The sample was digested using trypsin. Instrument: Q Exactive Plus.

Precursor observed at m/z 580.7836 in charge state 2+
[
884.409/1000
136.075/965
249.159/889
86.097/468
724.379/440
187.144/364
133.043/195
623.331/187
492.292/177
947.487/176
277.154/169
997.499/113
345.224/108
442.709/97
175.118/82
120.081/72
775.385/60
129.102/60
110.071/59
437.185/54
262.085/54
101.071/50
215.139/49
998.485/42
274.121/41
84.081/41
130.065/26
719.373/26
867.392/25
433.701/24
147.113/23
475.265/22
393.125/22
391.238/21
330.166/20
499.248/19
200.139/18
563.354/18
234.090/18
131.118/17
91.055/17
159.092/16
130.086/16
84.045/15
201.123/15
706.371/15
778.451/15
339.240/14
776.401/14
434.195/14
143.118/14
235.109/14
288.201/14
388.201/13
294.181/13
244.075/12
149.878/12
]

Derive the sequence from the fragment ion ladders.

Converting the precursor at m/z 580.7836 (2+) to neutral mass gives 1159.553 Da.

y ladder (C-terminus first), start = water + proton (19.018):
y1 175.118: +156.100 = R
y2 288.201: +113.083 = L/I
y3 345.224: +57.023 = G
y4 492.292: +147.068 = F
y5 623.331: +131.039 = M
y6 724.379: +101.048 = T
y7 884.409: +160.030 = C(+57.02)
y8 997.499: +113.090 = L/I
Taking the last y ion from MH+ leaves 163.06 = Y

For the b series, read from the N-terminus and start from a proton (1.007):
b2 277.154: +276.147 = a gap (could be L/I + Y, in either order)
b3 437.185: +160.031 = C(+57.02)

Peptide matched to the spectrum: YLC[Carbamidomethyl]TMFGLR, computed mass 1159.552 Da. The masses do not tell L from I, so that choice is not read from the ladders.

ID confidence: secure
Peaks accounted for:
- 175.12: y1
- 288.20: y2
- 345.22: y3
- 492.29: y4
- 623.33: y5
- 724.38: y6
- 884.41: y7
- 442.71: y7++
- 997.50: y8
- 499.25: y8++
- 277.15: b2
- 437.19: b3
- 475.27: y4-NH3
- 706.37: y6-H2O
- 433.70: y7-H2O++
- 434.20: y7-NH3++
- 249.16: a2
- 234.09: int(C[Carbamidomethyl]T-CO)
- 244.08: int(C[Carbamidomethyl]T-H2O)
- 262.09: int(C[Carbamidomethyl]T)
- 274.12: int(LC[Carbamidomethyl])
- 393.13: int(C[Carbamidomethyl]TM)
- 86.10: imm. L/I
- 120.08: imm. F
- 133.04: imm. C(cam)
- 136.08: imm. Y